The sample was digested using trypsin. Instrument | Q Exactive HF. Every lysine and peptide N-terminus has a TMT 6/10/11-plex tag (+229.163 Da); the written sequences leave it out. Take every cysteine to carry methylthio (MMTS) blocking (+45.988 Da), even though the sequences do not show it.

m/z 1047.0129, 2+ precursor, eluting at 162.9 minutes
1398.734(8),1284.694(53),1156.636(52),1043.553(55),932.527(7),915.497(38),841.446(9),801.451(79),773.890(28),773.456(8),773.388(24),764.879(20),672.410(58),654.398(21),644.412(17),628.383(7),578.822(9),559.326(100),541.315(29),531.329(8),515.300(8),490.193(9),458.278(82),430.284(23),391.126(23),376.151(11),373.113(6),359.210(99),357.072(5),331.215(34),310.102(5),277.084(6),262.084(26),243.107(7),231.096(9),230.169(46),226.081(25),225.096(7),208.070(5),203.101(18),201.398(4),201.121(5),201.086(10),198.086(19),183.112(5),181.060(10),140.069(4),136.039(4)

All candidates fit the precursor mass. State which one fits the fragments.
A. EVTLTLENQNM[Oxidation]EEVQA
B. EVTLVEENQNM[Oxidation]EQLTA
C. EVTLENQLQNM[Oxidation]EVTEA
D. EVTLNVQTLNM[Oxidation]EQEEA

Selected: C, EVTLENQLQNM[Oxidation]EVTEA. Matched b and y ions stand at 5 for A, 4 for B, 10 for C and 4 for D.

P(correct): 0.99
Marked peaks: b3 at 559.326 | b1 at 359.210 | b2 at 458.278 | b5 at 801.451 | b4 at 672.410 | b7 at 1043.553 | b9 at 1284.694 | b8 at 1156.636 | tag ion at 230.169 | b6 at 915.497 | a1 at 331.215 | b3-H2O at 541.315 | NM[Oxidation] internal at 262.084 | NM[Oxidation]E internal at 391.126 | a2 at 430.284 | b4-H2O at 654.398 | TE-CO internal at 203.101 | a4 at 644.412 | M[Oxidation]EV internal at 376.151 | y2-H2O at 201.086 | TE internal at 231.096 | NM[Oxidation]EV internal at 490.193 | a5 at 773.456 | b10 at 1398.734 | a3 at 531.329 | NQ internal at 243.107 | NM[Oxidation]E-H2O internal at 373.113 | M[Oxidation]E internal at 277.084 | VT-H2O internal at 183.112 | VT internal at 201.121